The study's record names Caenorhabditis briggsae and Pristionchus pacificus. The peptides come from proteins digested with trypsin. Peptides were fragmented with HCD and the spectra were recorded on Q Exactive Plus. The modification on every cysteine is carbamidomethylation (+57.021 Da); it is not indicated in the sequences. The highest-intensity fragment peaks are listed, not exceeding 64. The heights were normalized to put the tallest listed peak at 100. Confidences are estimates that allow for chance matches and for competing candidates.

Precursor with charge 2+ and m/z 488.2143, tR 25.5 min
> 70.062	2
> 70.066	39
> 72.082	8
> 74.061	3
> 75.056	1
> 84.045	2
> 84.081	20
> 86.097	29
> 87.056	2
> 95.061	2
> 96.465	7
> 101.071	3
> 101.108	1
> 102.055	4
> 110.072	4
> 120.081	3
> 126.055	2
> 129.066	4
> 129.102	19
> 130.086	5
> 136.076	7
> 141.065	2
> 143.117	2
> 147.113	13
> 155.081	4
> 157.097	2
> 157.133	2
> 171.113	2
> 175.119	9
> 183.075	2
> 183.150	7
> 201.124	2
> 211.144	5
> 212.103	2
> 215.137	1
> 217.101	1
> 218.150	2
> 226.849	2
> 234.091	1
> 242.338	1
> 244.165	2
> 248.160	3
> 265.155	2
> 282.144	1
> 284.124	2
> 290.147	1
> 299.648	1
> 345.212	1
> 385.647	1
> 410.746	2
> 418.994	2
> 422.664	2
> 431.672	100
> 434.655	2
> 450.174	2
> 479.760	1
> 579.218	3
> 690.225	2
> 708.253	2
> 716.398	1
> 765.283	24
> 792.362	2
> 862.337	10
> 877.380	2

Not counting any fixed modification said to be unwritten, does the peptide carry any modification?
No, none.

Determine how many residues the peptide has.
A total of 8 residues.

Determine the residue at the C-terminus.
R, arginine.

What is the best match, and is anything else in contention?
LPGEECDR
Match confidence: 0.99

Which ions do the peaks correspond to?
y_7++ = 431.672; imm(P) = 70.066; imm(L/I) = 86.097; y_6 = 765.283; y_7 = 862.337; y_1 = 175.119; a_2 = 183.150; b_2 = 211.144; internal PG = 155.081; imm(E) = 102.055; y_4 = 579.218; internal PGE = 284.124; y_7-H2O++ = 422.664; imm(E-H2O) = 84.045; y_3 = 450.174; y_2 = 290.147

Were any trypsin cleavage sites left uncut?
No missed sites.

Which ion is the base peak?
m/z 431.672, ion y_7++, the last 7 residues (PGEECDR), charge 2+.

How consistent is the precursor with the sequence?
The error is +1.3 ppm relative to the theoretical m/z of 488.2136.